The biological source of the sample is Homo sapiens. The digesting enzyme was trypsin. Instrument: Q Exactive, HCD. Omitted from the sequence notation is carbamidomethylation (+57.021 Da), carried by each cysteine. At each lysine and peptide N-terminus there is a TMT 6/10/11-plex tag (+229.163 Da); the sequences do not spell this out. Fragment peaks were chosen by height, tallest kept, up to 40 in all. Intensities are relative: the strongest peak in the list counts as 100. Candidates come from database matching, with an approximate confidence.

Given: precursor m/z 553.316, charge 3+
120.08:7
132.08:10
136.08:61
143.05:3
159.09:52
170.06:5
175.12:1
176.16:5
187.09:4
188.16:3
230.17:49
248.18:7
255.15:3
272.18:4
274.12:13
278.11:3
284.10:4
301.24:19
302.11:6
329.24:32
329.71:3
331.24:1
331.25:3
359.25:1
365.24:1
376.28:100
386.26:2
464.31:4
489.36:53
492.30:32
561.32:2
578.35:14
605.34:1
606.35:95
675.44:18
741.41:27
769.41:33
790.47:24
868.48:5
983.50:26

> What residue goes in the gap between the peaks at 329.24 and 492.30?
The distance between the peaks is 163.06, which fits the residue mass of tyrosine (Y), 163.06.

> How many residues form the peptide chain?
The peptide has 9 residues.

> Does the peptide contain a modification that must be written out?
Modifications to report: none.

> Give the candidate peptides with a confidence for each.
VYNYVDWIK
How sure: high

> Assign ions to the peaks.
376.28 y1, 489.36 y2, 675.44 y3, 790.47 y4, 329.24 b1, 492.30 b2, 606.35 b3, 769.41 b4, 868.48 b5, 983.50 b6, 359.25 y1-NH3, 329.71 y3-NH3(2+), 301.24 a1, 464.31 a2, 578.35 a3, 741.41 a4, 274.12 internal DW-CO, 278.11 internal YN, 302.11 internal DW, 136.08 Y immonium, 159.09 W immonium, 230.17 intact tag

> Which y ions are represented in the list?
y1, y2, y3 and y4.

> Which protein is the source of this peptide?
Trypsin-2 (PRSS2, P07478), residues 232 to 240; it is shared, with other genes numbering 2.

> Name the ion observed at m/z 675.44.
m/z 675.44, ion y3, the last 3 residues (WIK), charge 1+.